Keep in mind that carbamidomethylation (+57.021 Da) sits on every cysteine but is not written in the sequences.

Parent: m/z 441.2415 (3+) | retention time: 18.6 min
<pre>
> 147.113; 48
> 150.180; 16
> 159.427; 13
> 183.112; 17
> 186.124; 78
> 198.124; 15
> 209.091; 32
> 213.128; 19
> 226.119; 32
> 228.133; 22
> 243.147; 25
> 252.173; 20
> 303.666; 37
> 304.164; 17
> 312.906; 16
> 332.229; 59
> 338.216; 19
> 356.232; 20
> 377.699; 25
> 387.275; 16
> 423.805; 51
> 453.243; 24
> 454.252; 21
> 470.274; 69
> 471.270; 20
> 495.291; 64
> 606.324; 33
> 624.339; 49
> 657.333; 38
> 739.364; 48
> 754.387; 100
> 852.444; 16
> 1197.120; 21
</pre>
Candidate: NKINLDEYGKK (prob. 99%)
Molecular formula: C58H96N16O19
Monoisotopic mass: 1320.7038 Da
Error: -0.8 ppm
Matched intensity: 60%
Backbone bonds with an ion: 8 of 10
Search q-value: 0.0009
Precursor neutral mass: 1320.703 Da
Order not shown by the fragments: N1-K2, G9-K10
Marked peaks: 147.113 y1 | 186.124 GK internal | 226.119 b2-NH3 | 228.133 IN internal | 243.147 b2 | 303.666 y5-H2O++ | 304.164 y5-NH3++ | 332.229 y3 | 338.216 b3-H2O | 356.232 b3 | 453.243 b4-NH3 | 470.274 b4 | 495.291 y4 | 606.324 y5-H2O | 624.339 y5 | 739.364 y6 | 852.444 y7

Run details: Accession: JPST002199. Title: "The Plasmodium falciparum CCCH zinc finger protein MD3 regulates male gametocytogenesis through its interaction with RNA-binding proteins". The study asks how the CCCH zinc finger protein MD3 controls male gametocyte development in Plasmodium falciparum. Proximity labelling (BioID) of MD3 in gametocytes, followed by mass spectrometry of the biotinylated proteins, was used to map its interaction network. The sample: organism: Plasmodium falciparum. The peptides come from proteins digested with trypsin. The fragments were produced by HCD.